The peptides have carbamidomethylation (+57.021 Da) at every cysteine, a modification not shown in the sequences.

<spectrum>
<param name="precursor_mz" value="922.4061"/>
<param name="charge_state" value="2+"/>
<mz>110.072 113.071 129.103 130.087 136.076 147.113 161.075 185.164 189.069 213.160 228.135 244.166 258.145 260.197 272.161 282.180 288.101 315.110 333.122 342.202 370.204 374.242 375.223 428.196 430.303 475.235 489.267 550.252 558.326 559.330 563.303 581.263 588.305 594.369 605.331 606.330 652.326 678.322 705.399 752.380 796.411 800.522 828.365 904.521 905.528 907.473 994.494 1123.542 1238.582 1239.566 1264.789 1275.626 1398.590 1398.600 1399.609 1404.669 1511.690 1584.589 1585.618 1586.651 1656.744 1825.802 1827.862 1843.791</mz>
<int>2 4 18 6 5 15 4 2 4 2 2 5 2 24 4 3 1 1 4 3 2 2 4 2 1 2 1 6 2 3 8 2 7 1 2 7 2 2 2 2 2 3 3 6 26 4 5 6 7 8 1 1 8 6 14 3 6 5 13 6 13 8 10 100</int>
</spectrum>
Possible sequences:
* GMGSLCDESTKDSTDIK, 99%
Modified residues: only the fixed ones
Calculated mass: 1842.7975 Da
Intensity explained: 53%
Cleavages seen: 12 of 16
Measured neutral mass: 1842.798 Da
Labelled peaks:
prec 1843.791
y2 260.197
y1-H2O 129.103
y1 147.113
y5 563.303
y11 1238.582
y12 1398.600
y10 1123.542
y13 1511.690
y1-NH3 130.087
y9 994.494
b4 333.122
b2 189.069
a2 161.075
y8 907.473
y3 375.223
y15²⁺ 828.365
y6 678.322
GSL internal 258.145
b5-H2O 428.196
b4-H2O 315.110

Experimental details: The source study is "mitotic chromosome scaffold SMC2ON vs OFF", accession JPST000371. Organism of origin: Gallus gallus. The study compares the protein composition of mitotic chromosome scaffolds from chicken cells with the condensin subunit SMC2 switched on or off. It uses SILAC labelling so that both conditions are mixed and quantified within the same runs. Recorded for this sample: material: mitotic chromosome scaffold; silac mix: SMC2 on versus SMC2 off. The proteins had been digested by trypsin. The measurements were made on LTQ Orbitrap Velos.